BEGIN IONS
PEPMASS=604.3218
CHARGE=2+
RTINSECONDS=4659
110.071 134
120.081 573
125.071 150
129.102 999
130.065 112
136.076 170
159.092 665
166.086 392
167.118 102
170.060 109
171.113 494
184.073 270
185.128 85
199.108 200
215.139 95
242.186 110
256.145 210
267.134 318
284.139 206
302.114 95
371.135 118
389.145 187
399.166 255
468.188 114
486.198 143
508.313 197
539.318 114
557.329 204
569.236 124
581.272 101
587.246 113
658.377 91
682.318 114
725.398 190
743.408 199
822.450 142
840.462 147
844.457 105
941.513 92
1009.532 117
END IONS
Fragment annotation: y1 (166.086) | y2 (267.134) | y4 (508.313) | y8 (1009.532) | b2 (199.108) | b5 (587.246) | b8 (941.513) | b5-18 (569.236) | b6-18 (682.318) | a2 (171.113) | int. LT (215.139) | int. IK (242.186) | int. PW-28 (256.145) | int. PW (284.139) | int. WD (302.114) | int. WDS-18 (371.135) | int. WDS (389.145) | int. PWD (399.166) | int. PWDS (486.198) | Imm-F (120.081) | Imm-W (159.092)
Ranked matches:
  TPWDSIKLTF, 99%
PTMs: none | Chemical formula: C58H86N12O16 | Theoretical neutral mass: 1206.6285 Da | Explained intensity: 58% | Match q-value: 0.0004 | Source protein: Endoplasmic reticulum metallopeptidase 1 (ERMP1, Q7Z2K6) | Measured neutral mass: 1206.629 Da | Residues whose order the peaks leave open: T1-P2, W3-S5, K7-L8

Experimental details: In terms of species, the sample is from Homo sapiens. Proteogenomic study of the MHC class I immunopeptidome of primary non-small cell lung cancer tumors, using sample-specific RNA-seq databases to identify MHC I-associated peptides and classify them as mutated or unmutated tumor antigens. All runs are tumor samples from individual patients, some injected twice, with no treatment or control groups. The peptides were analyzed without enzymatic digestion. The peptides were measured on orbitrap.